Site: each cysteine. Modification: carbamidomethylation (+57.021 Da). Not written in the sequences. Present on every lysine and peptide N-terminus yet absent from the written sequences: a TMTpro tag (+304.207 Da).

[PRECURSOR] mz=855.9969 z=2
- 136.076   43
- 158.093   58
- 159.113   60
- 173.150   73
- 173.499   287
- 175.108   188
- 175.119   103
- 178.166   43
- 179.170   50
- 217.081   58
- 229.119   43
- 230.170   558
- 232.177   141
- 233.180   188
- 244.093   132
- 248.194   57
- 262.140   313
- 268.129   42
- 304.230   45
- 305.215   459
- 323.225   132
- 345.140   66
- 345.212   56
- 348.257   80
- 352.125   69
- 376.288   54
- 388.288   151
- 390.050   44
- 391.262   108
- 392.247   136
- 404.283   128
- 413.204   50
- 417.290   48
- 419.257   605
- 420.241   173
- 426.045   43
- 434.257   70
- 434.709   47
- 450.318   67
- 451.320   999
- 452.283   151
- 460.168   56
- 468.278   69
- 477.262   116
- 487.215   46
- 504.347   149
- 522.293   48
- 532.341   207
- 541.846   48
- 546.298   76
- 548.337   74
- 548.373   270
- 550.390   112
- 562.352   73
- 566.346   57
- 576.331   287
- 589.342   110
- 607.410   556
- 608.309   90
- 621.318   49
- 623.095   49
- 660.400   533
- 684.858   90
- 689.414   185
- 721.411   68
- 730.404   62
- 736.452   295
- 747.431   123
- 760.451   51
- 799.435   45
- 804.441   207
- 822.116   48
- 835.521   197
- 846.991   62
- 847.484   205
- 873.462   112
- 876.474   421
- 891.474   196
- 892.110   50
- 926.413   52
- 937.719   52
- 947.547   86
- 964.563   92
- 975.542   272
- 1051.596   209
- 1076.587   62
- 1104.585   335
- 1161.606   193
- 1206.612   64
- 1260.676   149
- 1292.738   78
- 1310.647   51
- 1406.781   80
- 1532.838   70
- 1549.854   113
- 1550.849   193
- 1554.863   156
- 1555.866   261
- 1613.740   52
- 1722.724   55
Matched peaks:
217.081 int SE
229.119 int EV
305.215 intact tag
345.140 int QSE
391.262 a1
419.257 b1
451.320 y1
504.347 a2
532.341 b2
550.390 y2
607.410 y3
660.400 b3
730.404 b4-NH3
736.452 y4
747.431 b4
835.521 y5
846.991 prec-H2O^2+
847.484 prec-NH3^2+
876.474 b5
947.547 a6
964.563 y6
975.542 b6
1051.596 y7
1076.587 a7
1104.585 b7
1161.606 b8
1260.676 b9
1292.738 y9
Leading candidate: NLQSEVEGVK (near certain)
Modified residues: only the fixed ones; Elemental formula: C62[13C]14H129N15[15N]4O24; Mass error: -1.0 ppm; Intensity explained: 47%; Cleavages seen: 9 of 9; Source protein: Vesicle-associated membrane protein 8 (Vamp8, Q9WUF4); Position in protein: 14-23; Order not shown by the fragments: none

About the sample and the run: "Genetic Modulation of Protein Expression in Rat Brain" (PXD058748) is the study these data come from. The sample derives from Rattus norvegicus. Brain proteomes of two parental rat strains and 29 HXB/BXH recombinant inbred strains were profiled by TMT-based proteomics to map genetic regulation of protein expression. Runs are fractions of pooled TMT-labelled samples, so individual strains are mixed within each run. Sample conditions: material: whole brain. Protease: trypsin. Fragmentation was carried out by HCD, with Orbitrap Fusion as the instrument.